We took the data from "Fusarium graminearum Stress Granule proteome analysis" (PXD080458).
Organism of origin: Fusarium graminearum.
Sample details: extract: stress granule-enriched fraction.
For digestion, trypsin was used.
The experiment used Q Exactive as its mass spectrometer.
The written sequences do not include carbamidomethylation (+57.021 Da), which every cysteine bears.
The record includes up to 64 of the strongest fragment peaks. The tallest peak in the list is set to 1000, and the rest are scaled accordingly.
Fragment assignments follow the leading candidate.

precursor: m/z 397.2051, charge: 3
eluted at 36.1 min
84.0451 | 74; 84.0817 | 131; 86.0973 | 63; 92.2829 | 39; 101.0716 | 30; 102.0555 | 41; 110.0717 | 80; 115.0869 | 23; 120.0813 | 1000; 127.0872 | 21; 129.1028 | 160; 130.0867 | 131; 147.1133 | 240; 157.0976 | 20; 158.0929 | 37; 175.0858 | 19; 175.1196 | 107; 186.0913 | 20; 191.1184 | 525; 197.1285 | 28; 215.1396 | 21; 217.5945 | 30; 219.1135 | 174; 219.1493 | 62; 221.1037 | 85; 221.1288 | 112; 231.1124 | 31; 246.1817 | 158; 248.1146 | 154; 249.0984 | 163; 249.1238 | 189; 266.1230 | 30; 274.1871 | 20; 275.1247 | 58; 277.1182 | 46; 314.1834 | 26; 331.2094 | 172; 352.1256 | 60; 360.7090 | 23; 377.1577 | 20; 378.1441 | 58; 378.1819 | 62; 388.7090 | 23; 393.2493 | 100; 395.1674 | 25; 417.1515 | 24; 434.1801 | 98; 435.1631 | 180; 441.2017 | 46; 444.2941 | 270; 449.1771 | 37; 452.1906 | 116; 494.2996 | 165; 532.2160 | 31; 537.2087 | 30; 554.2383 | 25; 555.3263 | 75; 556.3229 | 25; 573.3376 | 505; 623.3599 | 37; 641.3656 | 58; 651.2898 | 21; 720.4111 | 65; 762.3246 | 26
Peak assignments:
147.1133: y(1) +K
246.1817: y(2) +V
393.2493: y(3) +F
197.1285: y(3)^2
494.2996: y(4) +T
641.3656: y(5) +F
266.1230: b(2) +QH
395.1674: b(3) +E
452.1906: b(4) +G
275.1247: b(5)^2 +P
129.1028: y(1)-H2O
130.0867: y(1)-NH3
623.3599: y(5)-H2O
720.4111: y(6)-H2O
360.7090: y(6)-H2O^2
248.1146: b(2)-H2O
249.0984: b(2)-NH3
377.1577: b(3)-H2O
378.1441: b(3)-NH3
434.1801: b(4)-H2O
435.1631: b(4)-NH3
217.5945: b(4)-H2O^2
532.2160: b(5)-NH3
101.0716: a(1)
221.1288: int. FT-CO
231.1124: int. FT-H2O
249.1238: int. FT
84.0451: E-H2O immonium
84.0817: K-NH3 immonium
102.0555: E immonium
110.0717: H immonium
120.0813: F immonium
Hits:
#1 QHEGPFTFVK (0.99)
PTMs: none; Theoretical neutral mass: 1188.5928 Da; Precursor mass error: +0.6 ppm; Matched intensity: 58%; Cleavages seen: 8 of 9; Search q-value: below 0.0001; Source protein: Levodione reductase (FUG_LOCUS331711, A0A2H3HNZ4); Position in protein: 54-63; Species: Gibberella zeae